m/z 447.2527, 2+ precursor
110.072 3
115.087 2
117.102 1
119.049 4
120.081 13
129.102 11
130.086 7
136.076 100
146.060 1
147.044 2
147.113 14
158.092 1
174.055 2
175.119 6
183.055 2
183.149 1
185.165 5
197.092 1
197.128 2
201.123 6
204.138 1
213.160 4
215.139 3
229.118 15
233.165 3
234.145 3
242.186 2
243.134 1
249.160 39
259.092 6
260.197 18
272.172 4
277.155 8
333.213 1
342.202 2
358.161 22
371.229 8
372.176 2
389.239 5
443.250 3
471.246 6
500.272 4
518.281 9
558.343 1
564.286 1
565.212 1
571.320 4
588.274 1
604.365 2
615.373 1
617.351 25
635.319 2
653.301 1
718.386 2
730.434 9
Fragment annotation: 147.113 = y1 +K; 260.197 = y2 +L; 389.239 = y3 +E; 518.281 = y4 +E; 617.351 = y5 +V; 730.434 = y6 +L; 277.155 = b2 +YL; 129.102 = y1-H2O; 130.086 = y1-NH3; 242.186 = y2-H2O; 371.229 = y3-H2O; 500.272 = y4-H2O; 249.160 = a2; 185.165 = int(LV-CO); 201.123 = int(VE-CO); 213.160 = int(LV); 215.139 = int(EL-CO); 229.118 = int(VE); 243.134 = int(EL); 259.092 = int(EE); 342.202 = int(LVE); 358.161 = int(VEE); 372.176 = int(EEL); 471.246 = int(LVEE); 136.076 = immonium Y
Peptide: YLVEELK - low / YLVEEIK - low
Leucine and isoleucine cannot be told apart here.

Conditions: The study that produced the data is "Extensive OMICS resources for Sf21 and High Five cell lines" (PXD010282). Species in the dataset: Spodoptera frugiperda and Trichoplusia ni. Conditions of this sample: strain: Sf21; material: cells; extract: tryptic peptides, high pH reversed-phase prefractionated; method: MaxQuant Andromeda peak list, HCD FTMS. The protease used was trypsin. The peak lists were processed by MaxQuant, which moves fragments of known charge to their 1+ m/z.